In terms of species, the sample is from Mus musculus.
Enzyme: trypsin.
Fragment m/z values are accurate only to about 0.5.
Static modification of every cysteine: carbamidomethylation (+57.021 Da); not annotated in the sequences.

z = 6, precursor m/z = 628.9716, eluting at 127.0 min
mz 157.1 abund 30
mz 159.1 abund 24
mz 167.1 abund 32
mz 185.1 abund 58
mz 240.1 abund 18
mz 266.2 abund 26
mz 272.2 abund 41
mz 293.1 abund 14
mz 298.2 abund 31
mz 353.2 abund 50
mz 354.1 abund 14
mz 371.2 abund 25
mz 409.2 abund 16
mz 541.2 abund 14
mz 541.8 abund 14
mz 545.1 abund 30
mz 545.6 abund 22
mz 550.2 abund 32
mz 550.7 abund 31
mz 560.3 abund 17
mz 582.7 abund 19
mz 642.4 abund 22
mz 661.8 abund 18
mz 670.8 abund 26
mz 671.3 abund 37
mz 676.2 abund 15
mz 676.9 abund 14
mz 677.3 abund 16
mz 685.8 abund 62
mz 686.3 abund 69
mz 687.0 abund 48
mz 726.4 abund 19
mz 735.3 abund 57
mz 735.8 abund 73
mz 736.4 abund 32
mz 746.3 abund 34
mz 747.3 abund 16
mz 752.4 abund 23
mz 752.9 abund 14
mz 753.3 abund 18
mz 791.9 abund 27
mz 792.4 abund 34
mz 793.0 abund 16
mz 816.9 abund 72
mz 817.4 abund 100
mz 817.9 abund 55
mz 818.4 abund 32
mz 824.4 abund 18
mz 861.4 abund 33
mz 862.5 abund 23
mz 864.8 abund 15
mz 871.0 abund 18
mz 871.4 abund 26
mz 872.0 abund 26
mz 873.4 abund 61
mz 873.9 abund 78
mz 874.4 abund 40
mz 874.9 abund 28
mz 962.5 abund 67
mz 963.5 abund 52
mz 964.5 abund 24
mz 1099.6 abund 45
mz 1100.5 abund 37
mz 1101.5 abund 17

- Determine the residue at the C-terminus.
  The residue is arginine (R).

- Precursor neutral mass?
  3767.786 Da. Working: subtract the proton mass 1.00728 from the m/z, then multiply by 6.

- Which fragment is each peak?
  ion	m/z
y2 +PR	272.2
y4 +CQ	560.3
y5 +W	746.3
y6 +D	861.4
y7 +T	962.5
y8 +H	1099.6
y8++	550.2
y10++ +AL	642.4
y11++ +S	685.8
y12++ +V	735.3
y13++ +L	791.9
y15++ +SA	871.0
b2 +HC	298.2
b6	824.4
b11++	670.8
b12++ +Y	752.4
b13++ +E	816.9
b14++ +L	873.4
y1-H2O	157.1
W immonium	159.1
y5 13C	747.3
y6 13C	862.5
y7 13C	963.5
y8 13C	1100.5

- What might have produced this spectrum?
  HCFEHLKADTTYELPSVSALVSALHTDWCQPR (confidence 0.99)